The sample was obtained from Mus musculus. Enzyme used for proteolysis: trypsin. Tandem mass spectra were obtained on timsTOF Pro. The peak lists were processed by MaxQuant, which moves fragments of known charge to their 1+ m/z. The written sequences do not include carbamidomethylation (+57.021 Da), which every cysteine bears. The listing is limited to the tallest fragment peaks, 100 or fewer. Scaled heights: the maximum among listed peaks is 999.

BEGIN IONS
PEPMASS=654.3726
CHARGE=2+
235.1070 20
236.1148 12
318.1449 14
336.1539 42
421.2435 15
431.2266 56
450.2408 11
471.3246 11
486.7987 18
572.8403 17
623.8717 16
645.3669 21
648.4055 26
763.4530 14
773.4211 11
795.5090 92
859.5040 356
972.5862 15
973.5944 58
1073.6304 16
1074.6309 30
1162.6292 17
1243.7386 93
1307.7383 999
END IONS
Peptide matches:
1) YATLPNIM[+15.9949]K[+42.0470]AK, 0.80
2) YATLPNIM[+15.9949]KAK[+42.0470], 0.05
The fragments leave the site open.
Taxon: Mus musculus; Observed mass: 1306.731 Da
Ions assigned for the leading candidate: y5 at 648.4055 | y7 +PN at 859.5040 | y8 +L at 972.5862 | y8^2 at 486.7987 | y9 +T at 1073.6304 | y10^2 +A at 572.8403 | b2 +YA at 235.1070 | b3 +T at 336.1539 | b7 at 773.4211 | y4-64 at 471.3246 | y7-64 at 795.5090 | b3-18 at 318.1449 | b4-18 at 431.2266 | precursor-18^2 at 645.3669 | precursor at 1307.7383